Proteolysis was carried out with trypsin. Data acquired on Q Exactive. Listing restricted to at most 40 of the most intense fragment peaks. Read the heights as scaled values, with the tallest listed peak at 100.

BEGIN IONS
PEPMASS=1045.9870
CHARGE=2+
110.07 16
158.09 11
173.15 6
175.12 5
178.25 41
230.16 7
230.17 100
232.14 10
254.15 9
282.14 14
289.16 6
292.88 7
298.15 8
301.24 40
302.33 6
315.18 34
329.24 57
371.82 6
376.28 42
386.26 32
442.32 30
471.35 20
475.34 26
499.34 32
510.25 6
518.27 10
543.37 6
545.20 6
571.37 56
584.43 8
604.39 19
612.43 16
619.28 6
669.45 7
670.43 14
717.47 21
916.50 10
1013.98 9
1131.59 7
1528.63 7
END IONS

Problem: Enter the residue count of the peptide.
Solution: Length: 17 residues.

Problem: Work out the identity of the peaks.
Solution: 158.09 y1-NH3, 175.12 y1, 230.17 intact tag, 232.14 y2, 301.24 a1, 315.18 y3-CH4SO, 329.24 b1, 386.26 b2, 471.35 a3, 499.34 b3, 584.43 a4, 612.43 b4, 669.45 b5, 916.50 b7, 1013.98 precursor-CH4SO 2+, 1131.59 b9, 1528.63 y14-CH4SO

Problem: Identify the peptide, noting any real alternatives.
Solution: (+229.16)-VGLIGSC(+57.02)TNSSYEDM(+15.99)GR
Reliability: very high

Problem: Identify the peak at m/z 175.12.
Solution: Ion: y1. m/z: 175.12. Corresponds to the last residue (R), charge 1+.